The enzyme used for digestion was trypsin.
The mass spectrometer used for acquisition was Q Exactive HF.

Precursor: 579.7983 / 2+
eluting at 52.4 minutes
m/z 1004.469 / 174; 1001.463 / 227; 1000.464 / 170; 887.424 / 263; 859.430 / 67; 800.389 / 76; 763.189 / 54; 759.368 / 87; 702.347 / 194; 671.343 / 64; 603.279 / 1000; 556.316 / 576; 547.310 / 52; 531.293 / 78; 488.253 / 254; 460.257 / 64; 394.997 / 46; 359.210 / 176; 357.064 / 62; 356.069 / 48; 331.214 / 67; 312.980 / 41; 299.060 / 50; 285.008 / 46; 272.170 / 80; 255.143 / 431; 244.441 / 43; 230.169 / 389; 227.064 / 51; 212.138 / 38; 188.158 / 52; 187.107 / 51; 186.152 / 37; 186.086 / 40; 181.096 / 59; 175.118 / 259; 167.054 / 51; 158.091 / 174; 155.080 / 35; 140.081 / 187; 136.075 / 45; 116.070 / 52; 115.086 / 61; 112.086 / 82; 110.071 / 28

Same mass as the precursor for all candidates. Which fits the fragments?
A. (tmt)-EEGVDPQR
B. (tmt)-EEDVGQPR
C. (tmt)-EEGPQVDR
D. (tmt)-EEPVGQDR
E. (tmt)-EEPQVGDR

Choose B, (tmt)-EEDVGQPR. b and y ions matched to peaks: 6 for A, 11 for B, 5 for C, 5 for D and 5 for E.

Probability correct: 99%
Peaks accounted for: 603.279 b3, 556.316 y5, 255.143 y2-NH3, 230.169 whole tag, 887.424 b6, 175.118 y1, 488.253 b2, 702.347 b4, 359.210 b1, 158.091 y1-NH3, 759.368 b5, 112.086 immonium R-NH3, 272.170 y2, 800.389 y7, 859.430 a6, 331.214 a1, 671.343 y6, 460.257 a2, 186.086 internal GQ